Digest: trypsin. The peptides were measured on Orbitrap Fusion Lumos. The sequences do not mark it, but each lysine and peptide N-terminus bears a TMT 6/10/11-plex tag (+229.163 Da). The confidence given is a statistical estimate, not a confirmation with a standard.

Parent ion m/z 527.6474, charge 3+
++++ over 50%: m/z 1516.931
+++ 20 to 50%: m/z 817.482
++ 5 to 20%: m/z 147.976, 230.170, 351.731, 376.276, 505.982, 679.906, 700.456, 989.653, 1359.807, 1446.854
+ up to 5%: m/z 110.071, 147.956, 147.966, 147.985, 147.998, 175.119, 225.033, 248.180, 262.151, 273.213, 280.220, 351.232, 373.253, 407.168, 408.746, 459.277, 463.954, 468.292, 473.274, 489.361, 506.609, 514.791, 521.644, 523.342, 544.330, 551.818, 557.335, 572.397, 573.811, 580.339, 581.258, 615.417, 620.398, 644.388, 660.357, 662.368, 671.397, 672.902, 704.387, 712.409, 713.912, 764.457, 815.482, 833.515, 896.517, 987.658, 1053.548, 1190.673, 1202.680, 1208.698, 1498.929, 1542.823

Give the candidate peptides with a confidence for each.
KDDQM[+15.9949]LK 95%

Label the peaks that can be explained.
| m/z | ion |
|---|---|
| 230.170 | cleaved tag |
| 351.731 | b2++ |
| 376.276 | y1 |
| 473.274 | b4++ |
| 489.361 | y2 |
| 521.644 | precursor-H2O+++ |
| 572.397 | y3-CH4SO |
| 700.456 | y4-CH4SO |
| 764.457 | y4 |
| 815.482 | y5-CH4SO |
| 817.482 | b3 |

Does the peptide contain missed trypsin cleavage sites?
1 missed: after K1.

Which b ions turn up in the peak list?
b2, b3 and b4.